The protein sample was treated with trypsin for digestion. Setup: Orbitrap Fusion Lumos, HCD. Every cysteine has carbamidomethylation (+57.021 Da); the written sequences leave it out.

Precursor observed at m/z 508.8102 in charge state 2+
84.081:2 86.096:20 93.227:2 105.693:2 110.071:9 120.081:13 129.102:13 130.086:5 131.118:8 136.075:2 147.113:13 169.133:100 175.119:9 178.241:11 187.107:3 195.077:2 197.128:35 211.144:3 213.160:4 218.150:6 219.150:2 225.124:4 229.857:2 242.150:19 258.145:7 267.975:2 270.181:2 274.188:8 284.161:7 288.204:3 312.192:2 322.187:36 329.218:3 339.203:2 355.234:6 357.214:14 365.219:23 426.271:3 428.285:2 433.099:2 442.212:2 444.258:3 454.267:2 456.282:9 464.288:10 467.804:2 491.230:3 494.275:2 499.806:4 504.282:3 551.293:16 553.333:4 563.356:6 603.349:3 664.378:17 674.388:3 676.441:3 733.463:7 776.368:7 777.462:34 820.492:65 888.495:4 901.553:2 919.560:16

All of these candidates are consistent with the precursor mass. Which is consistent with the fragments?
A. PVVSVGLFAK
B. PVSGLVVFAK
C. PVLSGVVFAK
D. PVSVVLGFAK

Answer: B

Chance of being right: 99%
Matched peaks:
84.081	imm. K-NH3
86.096	imm. L/I
120.081	imm. F
129.102	y1-H2O
130.086	y1-NH3
147.113	y1
169.133	a2
187.107	internal VS
197.128	b2
213.160	internal LV
218.150	y2
258.145	internal SGL
270.181	internal GLV
284.161	b3
357.214	internal VSGL
365.219	y3
426.271	a5
454.267	b5
464.288	y4
499.806	prec-H2O^2
553.333	b6
563.356	y5
676.441	y6
733.463	y7
820.492	y8
901.553	y9-H2O
919.560	y9